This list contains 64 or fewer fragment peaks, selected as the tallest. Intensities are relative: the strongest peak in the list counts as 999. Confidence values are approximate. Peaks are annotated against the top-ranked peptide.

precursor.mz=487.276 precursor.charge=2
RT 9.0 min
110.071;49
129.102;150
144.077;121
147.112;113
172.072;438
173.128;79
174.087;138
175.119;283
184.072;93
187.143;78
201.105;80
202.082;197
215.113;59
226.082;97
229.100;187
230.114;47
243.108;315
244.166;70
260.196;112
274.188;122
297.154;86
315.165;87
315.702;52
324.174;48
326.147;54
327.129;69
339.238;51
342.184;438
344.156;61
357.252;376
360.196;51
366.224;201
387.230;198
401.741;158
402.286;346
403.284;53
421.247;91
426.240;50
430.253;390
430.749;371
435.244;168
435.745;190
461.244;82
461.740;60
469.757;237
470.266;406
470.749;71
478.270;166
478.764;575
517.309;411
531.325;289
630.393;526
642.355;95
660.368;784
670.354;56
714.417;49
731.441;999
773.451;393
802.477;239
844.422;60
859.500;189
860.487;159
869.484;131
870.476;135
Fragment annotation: 175.12 is y1+, 274.19 is y2+, 402.29 is y3+, 517.31 is y4+, 630.39 is y5+, 315.70 is y5++, 731.44 is y6+, 366.22 is y6++, 802.48 is y7+, 401.74 is y7++, 859.50 is y8+, 430.25 is y8++, 172.07 is b2+, 243.11 is b3+, 344.16 is b4+, 714.42 is y6-NH3+, 421.25 is y8-H2O++, 226.08 is b3-NH3+, 326.15 is b4-H2O+, 327.13 is b4-NH3+, 144.08 is a2+, 215.11 is a3+, 478.27 is prec-H2O++, 478.76 is prec-NH3++, 230.11 is GAT internal
Proposed peptide: NGATLDKVR (99%)
Bonds covered: 8 of 8
Protein match: Homoserine O-acetyltransferase (metXA, B2ULH3)
Taxon: Akkermansia muciniphila
Precursor neutral mass: 972.537 Da

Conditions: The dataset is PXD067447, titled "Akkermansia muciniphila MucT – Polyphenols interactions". Sampled organism(s): Akkermansia muciniphila ATCC BAA-835. Recorded for this sample: strain: MucT (ATCC BAA-835); material: cells; medium: basal medium; treatment: vehicle control; time: 21 h. Peptides were generated by digestion with trypsin. Mass spectrometer: Orbitrap Exploris 480. Fragmentation method: HCD.